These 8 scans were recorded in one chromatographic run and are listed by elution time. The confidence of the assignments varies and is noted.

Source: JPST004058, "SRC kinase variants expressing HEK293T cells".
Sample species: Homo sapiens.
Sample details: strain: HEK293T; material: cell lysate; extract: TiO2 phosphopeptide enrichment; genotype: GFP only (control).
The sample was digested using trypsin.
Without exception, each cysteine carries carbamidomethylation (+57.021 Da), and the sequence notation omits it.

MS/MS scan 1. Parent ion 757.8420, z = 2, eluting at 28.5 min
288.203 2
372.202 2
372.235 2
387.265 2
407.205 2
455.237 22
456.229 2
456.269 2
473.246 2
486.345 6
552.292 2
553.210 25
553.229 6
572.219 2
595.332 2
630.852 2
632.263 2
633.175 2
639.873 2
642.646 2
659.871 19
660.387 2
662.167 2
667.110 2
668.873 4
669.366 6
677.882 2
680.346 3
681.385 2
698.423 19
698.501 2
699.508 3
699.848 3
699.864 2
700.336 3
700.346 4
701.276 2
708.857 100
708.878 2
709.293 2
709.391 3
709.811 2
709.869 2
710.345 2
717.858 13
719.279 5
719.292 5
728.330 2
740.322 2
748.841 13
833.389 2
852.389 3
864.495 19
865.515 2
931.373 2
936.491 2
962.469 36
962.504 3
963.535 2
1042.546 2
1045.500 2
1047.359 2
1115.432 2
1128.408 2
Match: SRQT(ph)PS(ph)PDVVLR
Estimated confidence: good
Explained intensity: 65%
Peaks accounted for:
288.203 2 y2
372.202 2 b3
372.235 2 n/a
387.265 2 y3
407.205 2 n/a
455.237 22 b4-H3PO4
456.229 2 n/a
456.269 2 n/a
473.246 2 n/a
486.345 6 y4
552.292 2 b5-H3PO4
553.210 25 b4
553.229 6 n/a
572.219 2 n/a
595.332 2 n/a
630.852 2 n/a
632.263 2 b5-H2O
633.175 2 n/a
639.873 2 n/a
642.646 2 n/a
659.871 19 n/a
660.387 2 n/a
662.167 2 n/a
667.110 2 n/a
668.873 4 n/a
669.366 6 n/a
677.882 2 n/a
680.346 3 n/a
681.385 2 y6-NH3
698.423 19 y6
698.501 2 n/a
699.508 3 n/a
699.848 3 n/a
699.864 2 n/a
700.336 3 n/a
700.346 4 n/a
701.276 2 n/a
708.857 100 precursor-H3PO4++
708.878 2 n/a
709.293 2 n/a
709.391 3 n/a
709.811 2 n/a
709.869 2 n/a
710.345 2 n/a
717.858 13 n/a
719.279 5 n/a
719.292 5 b6-H3PO4
728.330 2 n/a
740.322 2 n/a
748.841 13 precursor-H2O++
833.389 2 n/a
852.389 3 n/a
864.495 19 y8-H3PO4
865.515 2 n/a
931.373 2 b8-H3PO4
936.491 2 n/a
962.469 36 y8
962.504 3 n/a
963.535 2 n/a
1042.546 2 n/a
1045.500 2 y9-H3PO4
1047.359 2 n/a
1115.432 2 n/a
1128.408 2 b9

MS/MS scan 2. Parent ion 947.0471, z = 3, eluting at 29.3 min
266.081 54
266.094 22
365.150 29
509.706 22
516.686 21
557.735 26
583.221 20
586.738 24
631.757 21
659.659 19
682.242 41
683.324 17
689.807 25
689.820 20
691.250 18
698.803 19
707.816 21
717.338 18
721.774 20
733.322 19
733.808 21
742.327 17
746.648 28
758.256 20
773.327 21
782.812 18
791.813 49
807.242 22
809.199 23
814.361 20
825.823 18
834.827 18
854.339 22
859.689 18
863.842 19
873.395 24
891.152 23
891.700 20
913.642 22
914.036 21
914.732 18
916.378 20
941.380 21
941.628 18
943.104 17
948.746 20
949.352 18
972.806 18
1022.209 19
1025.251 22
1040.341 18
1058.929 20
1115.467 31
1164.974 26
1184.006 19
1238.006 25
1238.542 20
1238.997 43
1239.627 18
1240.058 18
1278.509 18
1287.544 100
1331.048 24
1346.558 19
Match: unknown

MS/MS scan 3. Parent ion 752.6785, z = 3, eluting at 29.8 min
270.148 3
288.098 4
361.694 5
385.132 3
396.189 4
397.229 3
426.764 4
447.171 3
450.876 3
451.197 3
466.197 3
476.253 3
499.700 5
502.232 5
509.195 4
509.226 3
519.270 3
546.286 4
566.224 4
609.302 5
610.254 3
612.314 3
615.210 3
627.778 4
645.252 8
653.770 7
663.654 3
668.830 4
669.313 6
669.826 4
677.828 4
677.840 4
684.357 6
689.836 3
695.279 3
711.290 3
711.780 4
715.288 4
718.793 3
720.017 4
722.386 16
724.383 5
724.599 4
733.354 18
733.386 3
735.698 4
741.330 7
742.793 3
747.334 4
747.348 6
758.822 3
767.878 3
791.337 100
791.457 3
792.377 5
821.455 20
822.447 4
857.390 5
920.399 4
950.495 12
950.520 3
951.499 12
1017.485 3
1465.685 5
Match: KTS(ph)LVIVESADNQPETCER
Estimated confidence: fair
Other candidates: KT(ph)SLVIVESADNQPETCER - speculative
The site of the modification is ambiguous.
Peaks accounted for, taking the likeliest candidate:
270.148 3 n/a
288.098 4 n/a
361.694 5 b6++
385.132 3 n/a
396.189 4 n/a
397.229 3 n/a
426.764 4 b8-H3PO4++
447.171 3 y3-NH3
450.876 3 n/a
451.197 3 y7-H2O++
466.197 3 n/a
476.253 3 n/a
499.700 5 n/a
502.232 5 n/a
509.195 4 n/a
509.226 3 n/a
519.270 3 b9++
546.286 4 n/a
566.224 4 y9-NH3++
609.302 5 b5
610.254 3 y10++
612.314 3 n/a
615.210 3 n/a
627.778 4 n/a
645.252 8 y11-NH3++
653.770 7 y11++
663.654 3 n/a
668.830 4 n/a
669.313 6 b12++
669.826 4 n/a
677.828 4 n/a
677.840 4 n/a
684.357 6 b13-H3PO4++
689.836 3 n/a
695.279 3 n/a
711.290 3 n/a
711.780 4 n/a
715.288 4 n/a
718.793 3 n/a
720.017 4 precursor-H3PO4+++
722.386 16 b6
724.383 5 n/a
724.599 4 n/a
733.354 18 b13++
733.386 3 n/a
735.698 4 n/a
741.330 7 n/a
742.793 3 n/a
747.334 4 n/a
747.348 6 n/a
758.822 3 y13-H2O++
767.878 3 n/a
791.337 100 y6
791.457 3 n/a
792.377 5 n/a
821.455 20 b7
822.447 4 n/a
857.390 5 n/a
920.399 4 n/a
950.495 12 b8
950.520 3 n/a
951.499 12 b8 isotope
1017.485 3 n/a
1465.685 5 b13

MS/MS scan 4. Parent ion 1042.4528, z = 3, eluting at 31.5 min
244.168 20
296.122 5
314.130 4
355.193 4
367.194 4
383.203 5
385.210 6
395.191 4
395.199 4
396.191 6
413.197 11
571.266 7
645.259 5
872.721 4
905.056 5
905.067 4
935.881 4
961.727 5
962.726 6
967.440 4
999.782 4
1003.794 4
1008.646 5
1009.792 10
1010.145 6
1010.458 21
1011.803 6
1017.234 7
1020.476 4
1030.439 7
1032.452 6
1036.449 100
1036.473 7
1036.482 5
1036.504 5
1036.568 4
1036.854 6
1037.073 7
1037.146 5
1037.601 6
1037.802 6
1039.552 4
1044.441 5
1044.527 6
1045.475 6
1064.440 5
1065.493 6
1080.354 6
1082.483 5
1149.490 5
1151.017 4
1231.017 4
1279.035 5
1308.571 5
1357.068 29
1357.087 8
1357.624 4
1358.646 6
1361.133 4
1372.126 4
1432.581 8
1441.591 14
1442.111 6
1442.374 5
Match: EPSVPASCAVSATYERS(ph)PS(ph)PAHLPDDPK
Estimated confidence: tentative
Other candidates: EPSVPASCAVS(ph)ATYERS(ph)PSPAHLPDDPK - speculative; EPSVPASCAVS(ph)ATYERSPS(ph)PAHLPDDPK - speculative
The site of the modification is ambiguous.
Peaks accounted for, taking the likeliest candidate:
244.168 20 y2
296.122 5 b3-H2O
314.130 4 b3
355.193 4 n/a
367.194 4 n/a
383.203 5 n/a
385.210 6 a4
395.191 4 b4-H2O
395.199 4 n/a
396.191 6 n/a
413.197 11 b4
571.266 7 y5
645.259 5 n/a
872.721 4 n/a
905.056 5 n/a
905.067 4 n/a
935.881 4 n/a
961.727 5 n/a
962.726 6 n/a
967.440 4 n/a
999.782 4 n/a
1003.794 4 n/a
1008.646 5 n/a
1009.792 10 precursor-H3PO4+++
1010.145 6 n/a
1010.458 21 n/a
1011.803 6 n/a
1017.234 7 n/a
1020.476 4 n/a
1030.439 7 n/a
1032.452 6 n/a
1036.449 100 precursor-H2O+++
1036.473 7 n/a
1036.482 5 n/a
1036.504 5 n/a
1036.568 4 n/a
1036.854 6 n/a
1037.073 7 n/a
1037.146 5 n/a
1037.601 6 n/a
1037.802 6 n/a
1039.552 4 n/a
1044.441 5 n/a
1044.527 6 n/a
1045.475 6 n/a
1064.440 5 y18++
1065.493 6 n/a
1080.354 6 n/a
1082.483 5 n/a
1149.490 5 y20++
1151.017 4 n/a
1231.017 4 n/a
1279.035 5 n/a
1308.571 5 y23++
1357.068 29 y24++
1357.087 8 n/a
1357.624 4 y25-H3PO4++
1358.646 6 n/a
1361.133 4 n/a
1372.126 4 n/a
1432.581 8 b26-H2O++
1441.591 14 b26++
1442.111 6 n/a
1442.374 5 n/a

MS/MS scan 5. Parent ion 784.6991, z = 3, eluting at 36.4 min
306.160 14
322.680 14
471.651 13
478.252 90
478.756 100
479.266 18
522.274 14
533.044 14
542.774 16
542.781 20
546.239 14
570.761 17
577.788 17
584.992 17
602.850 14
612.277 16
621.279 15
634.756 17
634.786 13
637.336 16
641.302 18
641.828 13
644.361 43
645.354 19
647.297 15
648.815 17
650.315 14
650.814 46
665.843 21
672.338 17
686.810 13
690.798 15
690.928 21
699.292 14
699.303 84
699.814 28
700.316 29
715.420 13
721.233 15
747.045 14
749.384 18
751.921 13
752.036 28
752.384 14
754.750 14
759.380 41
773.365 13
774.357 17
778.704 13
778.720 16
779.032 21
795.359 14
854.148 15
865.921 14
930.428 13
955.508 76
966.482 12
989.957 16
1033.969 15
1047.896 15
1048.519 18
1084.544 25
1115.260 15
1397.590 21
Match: TGLSIRSS(ph)QEEEPVDPQLMR
Estimated confidence: tentative
Other candidates: TGLS(ph)IRSSQEEEPVDPQLMR - speculative; TGLSIRS(ph)SQEEEPVDPQLMR - speculative; T(ph)GLSIRSSQEEEPVDPQLMR - speculative
The site of the modification is ambiguous.
Peaks accounted for, taking the likeliest candidate:
306.160 14 y2
322.680 14 y5++
471.651 13 n/a
478.252 90 y8++
478.756 100 y8++ isotope
479.266 18 n/a
522.274 14 n/a
533.044 14 n/a
542.774 16 y9++
542.781 20 n/a
546.239 14 n/a
570.761 17 n/a
577.788 17 n/a
584.992 17 n/a
602.850 14 n/a
612.277 16 n/a
621.279 15 n/a
634.756 17 n/a
634.786 13 b11++
637.336 16 n/a
641.302 18 n/a
641.828 13 n/a
644.361 43 y5
645.354 19 n/a
647.297 15 n/a
648.815 17 n/a
650.315 14 b12-H3PO4++
650.814 46 n/a
665.843 21 n/a
672.338 17 n/a
686.810 13 n/a
690.798 15 b12-NH3++
690.928 21 n/a
699.292 14 n/a
699.303 84 b12++
699.814 28 n/a
700.316 29 n/a
715.420 13 b7
721.233 15 n/a
747.045 14 n/a
749.384 18 n/a
751.921 13 n/a
752.036 28 precursor-H3PO4+++
752.384 14 n/a
754.750 14 n/a
759.380 41 y6
773.365 13 n/a
774.357 17 n/a
778.704 13 precursor-H2O+++
778.720 16 n/a
779.032 21 precursor-NH3+++
795.359 14 n/a
854.148 15 n/a
865.921 14 n/a
930.428 13 n/a
955.508 76 y8
966.482 12 n/a
989.957 16 n/a
1033.969 15 n/a
1047.896 15 n/a
1048.519 18 y18-H3PO4++
1084.544 25 y9
1115.260 15 n/a
1397.590 21 b12

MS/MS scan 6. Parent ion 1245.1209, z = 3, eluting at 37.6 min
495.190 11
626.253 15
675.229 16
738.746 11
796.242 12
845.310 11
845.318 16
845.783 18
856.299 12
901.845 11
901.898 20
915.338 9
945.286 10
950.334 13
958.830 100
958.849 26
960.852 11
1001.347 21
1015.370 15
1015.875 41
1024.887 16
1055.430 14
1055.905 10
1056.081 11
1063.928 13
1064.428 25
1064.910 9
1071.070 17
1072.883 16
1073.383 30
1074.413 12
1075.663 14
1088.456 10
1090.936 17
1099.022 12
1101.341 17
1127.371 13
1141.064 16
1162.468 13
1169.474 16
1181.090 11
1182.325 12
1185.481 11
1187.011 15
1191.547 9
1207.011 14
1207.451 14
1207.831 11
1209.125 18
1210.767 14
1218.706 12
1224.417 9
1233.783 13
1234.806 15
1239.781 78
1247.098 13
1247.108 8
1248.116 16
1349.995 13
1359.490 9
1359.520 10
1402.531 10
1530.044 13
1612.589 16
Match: FSEMM(ox)NNM(ox)GGDEDVDLPEVDGADDDS(ph)QDSDDEK
Estimated confidence: speculative
Other candidates: FSEMM(ox)NNM(ox)GGDEDVDLPEVDGADDDSQDS(ph)DDEK - speculative
The site of the modification is ambiguous.
Peaks accounted for, taking the likeliest candidate:
495.190 11 b4
626.253 15 n/a
675.229 16 n/a
738.746 11 n/a
796.242 12 y14++
845.310 11 n/a
845.318 16 n/a
845.783 18 y15++
856.299 12 n/a
901.845 11 n/a
901.898 20 n/a
915.338 9 n/a
945.286 10 n/a
950.334 13 n/a
958.830 100 y17++
958.849 26 n/a
960.852 11 n/a
1001.347 21 n/a
1015.370 15 y18++
1015.875 41 n/a
1024.887 16 n/a
1055.430 14 n/a
1055.905 10 n/a
1056.081 11 n/a
1063.928 13 n/a
1064.428 25 n/a
1064.910 9 n/a
1071.070 17 n/a
1072.883 16 y19++
1073.383 30 y19++ isotope
1074.413 12 n/a
1075.663 14 n/a
1088.456 10 n/a
1090.936 17 n/a
1099.022 12 n/a
1101.341 17 n/a
1127.371 13 n/a
1141.064 16 n/a
1162.468 13 n/a
1169.474 16 n/a
1181.090 11 n/a
1182.325 12 n/a
1185.481 11 n/a
1187.011 15 n/a
1191.547 9 n/a
1207.011 14 n/a
1207.451 14 n/a
1207.831 11 n/a
1209.125 18 n/a
1210.767 14 n/a
1218.706 12 n/a
1224.417 9 n/a
1233.783 13 n/a
1234.806 15 n/a
1239.781 78 n/a
1247.098 13 n/a
1247.108 8 n/a
1248.116 16 n/a
1349.995 13 y25-H2O++
1359.490 9 n/a
1359.520 10 n/a
1402.531 10 n/a
1530.044 13 n/a
1612.589 16 n/a

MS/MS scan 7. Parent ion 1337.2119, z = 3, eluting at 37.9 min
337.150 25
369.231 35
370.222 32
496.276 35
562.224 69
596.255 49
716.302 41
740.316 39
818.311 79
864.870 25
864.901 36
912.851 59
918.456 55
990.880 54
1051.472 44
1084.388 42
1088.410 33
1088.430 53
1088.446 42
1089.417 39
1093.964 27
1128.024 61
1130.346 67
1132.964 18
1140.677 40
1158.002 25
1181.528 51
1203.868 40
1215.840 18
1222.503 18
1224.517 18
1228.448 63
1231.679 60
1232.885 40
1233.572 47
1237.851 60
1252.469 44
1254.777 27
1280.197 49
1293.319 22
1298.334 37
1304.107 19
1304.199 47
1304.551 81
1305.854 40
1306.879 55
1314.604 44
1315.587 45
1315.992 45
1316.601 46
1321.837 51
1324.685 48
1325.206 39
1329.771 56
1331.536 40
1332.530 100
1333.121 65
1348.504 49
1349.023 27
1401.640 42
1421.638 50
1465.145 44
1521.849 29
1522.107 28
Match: GDFQNPGDQELLSSEENYYSTSYSQSDSQCGS(ph)PPR
Estimated confidence: speculative
Other candidates: GDFQNPGDQELLSSEENYYSTSY(ph)SQSDSQCGSPPR - speculative; GDFQNPGDQELLSSEENYYSTSYSQSDS(ph)QCGSPPR - speculative; GDFQNPGDQELLSSEENYYSTSYSQS(ph)DSQCGSPPR - speculative
The site of the modification is ambiguous.
Peaks accounted for, taking the likeliest candidate:
337.150 25 n/a
369.231 35 y3
370.222 32 n/a
496.276 35 n/a
562.224 69 b5
596.255 49 n/a
716.302 41 b7
740.316 39 n/a
818.311 79 y14++
864.870 25 n/a
864.901 36 n/a
912.851 59 n/a
918.456 55 n/a
990.880 54 n/a
1051.472 44 n/a
1084.388 42 n/a
1088.410 33 n/a
1088.430 53 b10
1088.446 42 n/a
1089.417 39 n/a
1093.964 27 n/a
1128.024 61 n/a
1130.346 67 n/a
1132.964 18 n/a
1140.677 40 n/a
1158.002 25 n/a
1181.528 51 n/a
1203.868 40 n/a
1215.840 18 n/a
1222.503 18 n/a
1224.517 18 n/a
1228.448 63 n/a
1231.679 60 n/a
1232.885 40 n/a
1233.572 47 n/a
1237.851 60 n/a
1252.469 44 y21-H2O++
1254.777 27 n/a
1280.197 49 n/a
1293.319 22 n/a
1298.334 37 n/a
1304.107 19 n/a
1304.199 47 n/a
1304.551 81 precursor-H3PO4+++
1305.854 40 n/a
1306.879 55 n/a
1314.604 44 b12
1315.587 45 n/a
1315.992 45 n/a
1316.601 46 n/a
1321.837 51 n/a
1324.685 48 n/a
1325.206 39 n/a
1329.771 56 n/a
1331.536 40 precursor-NH3+++
1332.530 100 n/a
1333.121 65 n/a
1348.504 49 y23++
1349.023 27 n/a
1401.640 42 b13
1421.638 50 n/a
1465.145 44 n/a
1521.849 29 n/a
1522.107 28 n/a

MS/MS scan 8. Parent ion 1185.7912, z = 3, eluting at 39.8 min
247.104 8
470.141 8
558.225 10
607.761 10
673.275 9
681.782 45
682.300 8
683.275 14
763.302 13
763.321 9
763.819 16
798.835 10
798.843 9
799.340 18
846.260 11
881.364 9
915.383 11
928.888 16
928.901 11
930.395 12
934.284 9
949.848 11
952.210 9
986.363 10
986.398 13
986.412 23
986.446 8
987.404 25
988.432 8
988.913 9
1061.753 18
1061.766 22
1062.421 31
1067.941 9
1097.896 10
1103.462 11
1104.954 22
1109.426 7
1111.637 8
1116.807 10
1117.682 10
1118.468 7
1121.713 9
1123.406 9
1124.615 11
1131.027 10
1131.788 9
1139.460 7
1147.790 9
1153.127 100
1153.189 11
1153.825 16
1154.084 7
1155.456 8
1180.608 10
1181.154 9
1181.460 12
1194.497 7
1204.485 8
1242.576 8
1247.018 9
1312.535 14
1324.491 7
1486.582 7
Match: (ac)-S(ph)YPADDYESEAAYDPYAYPSDYDMHTGDPK
Estimated confidence: fair
Other candidates: (ac)-SYPADDY(ph)ESEAAYDPYAYPSDYDMHTGDPK - speculative; (ac)-SY(ph)PADDYESEAAYDPYAYPSDYDMHTGDPK - speculative
The site of the modification is ambiguous.
Peaks accounted for, taking the likeliest candidate:
247.104 8 n/a
470.141 8 b3
558.225 10 b5-H3PO4
607.761 10 n/a
673.275 9 y12-NH3++
681.782 45 y12++
682.300 8 n/a
683.275 14 n/a
763.302 13 n/a
763.321 9 y13++
763.819 16 y13++ isotope
798.835 10 y14++
798.843 9 n/a
799.340 18 y14++ isotope
846.260 11 n/a
881.364 9 n/a
915.383 11 n/a
928.888 16 y16++
928.901 11 n/a
930.395 12 n/a
934.284 9 b7
949.848 11 n/a
952.210 9 n/a
986.363 10 n/a
986.398 13 n/a
986.412 23 y17++
986.446 8 n/a
987.404 25 n/a
988.432 8 n/a
988.913 9 n/a
1061.753 18 n/a
1061.766 22 y28+++
1062.421 31 n/a
1067.941 9 y18++
1097.896 10 n/a
1103.462 11 y19++
1104.954 22 n/a
1109.426 7 n/a
1111.637 8 n/a
1116.807 10 n/a
1117.682 10 n/a
1118.468 7 n/a
1121.713 9 n/a
1123.406 9 n/a
1124.615 11 n/a
1131.027 10 n/a
1131.788 9 n/a
1139.460 7 n/a
1147.790 9 n/a
1153.127 100 precursor-H3PO4+++
1153.189 11 n/a
1153.825 16 n/a
1154.084 7 n/a
1155.456 8 n/a
1180.608 10 n/a
1181.154 9 n/a
1181.460 12 n/a
1194.497 7 y21-H2O++
1204.485 8 n/a
1242.576 8 n/a
1247.018 9 y22++
1312.535 14 n/a
1324.491 7 n/a
1486.582 7 b13-H3PO4